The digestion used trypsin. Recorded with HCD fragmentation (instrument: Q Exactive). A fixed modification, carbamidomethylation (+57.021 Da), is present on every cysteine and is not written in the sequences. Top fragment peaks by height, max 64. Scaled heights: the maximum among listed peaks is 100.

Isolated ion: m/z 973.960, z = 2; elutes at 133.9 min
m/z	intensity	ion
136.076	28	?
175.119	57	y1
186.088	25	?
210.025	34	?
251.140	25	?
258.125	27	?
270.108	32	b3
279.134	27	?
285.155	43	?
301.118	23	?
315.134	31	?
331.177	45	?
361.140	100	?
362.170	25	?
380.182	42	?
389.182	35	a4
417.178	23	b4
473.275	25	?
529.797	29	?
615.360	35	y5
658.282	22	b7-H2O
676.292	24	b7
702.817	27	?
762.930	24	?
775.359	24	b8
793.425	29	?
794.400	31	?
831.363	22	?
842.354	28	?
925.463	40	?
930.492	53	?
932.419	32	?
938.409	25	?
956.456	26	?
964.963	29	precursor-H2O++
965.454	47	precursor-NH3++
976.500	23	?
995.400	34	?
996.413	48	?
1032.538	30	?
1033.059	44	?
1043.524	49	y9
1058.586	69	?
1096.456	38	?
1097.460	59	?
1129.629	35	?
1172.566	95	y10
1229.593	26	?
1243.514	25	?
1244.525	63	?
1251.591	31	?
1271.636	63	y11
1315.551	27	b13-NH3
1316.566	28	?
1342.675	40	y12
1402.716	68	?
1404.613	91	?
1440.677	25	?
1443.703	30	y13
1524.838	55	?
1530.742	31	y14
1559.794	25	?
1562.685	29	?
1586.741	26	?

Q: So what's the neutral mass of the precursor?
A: The value is 1945.905 Da, the product of (m/z − 1.00728) and 2.

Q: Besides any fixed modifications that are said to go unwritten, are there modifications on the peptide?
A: Modifications to report: none.

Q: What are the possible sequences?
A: PDGFSTAVEANQDALQQR, almost certain, 99%

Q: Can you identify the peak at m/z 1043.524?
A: The ion observed at m/z 1043.524 is y9. It represents the last 9 residues (ANQDALQQR), charge 1+.

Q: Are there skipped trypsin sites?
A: Missed sites: 0.

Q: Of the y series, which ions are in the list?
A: y1, y5, y9, y10, y11, y12, y13 and y14.